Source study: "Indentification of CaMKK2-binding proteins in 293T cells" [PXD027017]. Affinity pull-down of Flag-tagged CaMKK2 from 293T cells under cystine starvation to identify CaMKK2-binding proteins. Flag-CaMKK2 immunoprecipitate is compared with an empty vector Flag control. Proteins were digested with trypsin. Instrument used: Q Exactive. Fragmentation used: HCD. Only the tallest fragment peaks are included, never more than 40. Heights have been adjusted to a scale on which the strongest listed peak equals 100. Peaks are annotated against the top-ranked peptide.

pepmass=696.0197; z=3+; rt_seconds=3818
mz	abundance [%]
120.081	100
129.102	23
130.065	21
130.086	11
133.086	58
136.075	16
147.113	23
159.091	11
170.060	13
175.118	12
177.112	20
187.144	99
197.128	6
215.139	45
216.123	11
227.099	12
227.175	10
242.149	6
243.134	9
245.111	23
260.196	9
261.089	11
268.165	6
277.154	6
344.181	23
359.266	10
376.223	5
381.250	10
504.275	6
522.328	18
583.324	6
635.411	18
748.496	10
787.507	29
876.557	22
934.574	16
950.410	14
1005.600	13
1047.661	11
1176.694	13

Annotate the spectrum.
y1+ +K at 147.11; y2+ +I at 260.20; y3+ +V at 359.27; y4+ +Y at 522.33; y5+ +I at 635.41; y6+ +I at 748.50; y8+ +GA at 876.56; y9+ +E at 1005.60; b8+ at 950.41; y1-H2O+ at 129.10; y1-NH3+ at 130.09; internal-GAI at 242.15; internal-IYV at 376.22; F immonium at 120.08; Y immonium at 136.08

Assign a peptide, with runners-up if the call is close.
DKDDELSFMEGAIIYVIK
Conf.: high, 99%

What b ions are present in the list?
b8.

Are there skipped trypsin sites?
1; cleavage was missed after K2.

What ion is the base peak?
That's F immonium at m/z 120.081, in other words the immonium ion of phenylalanine.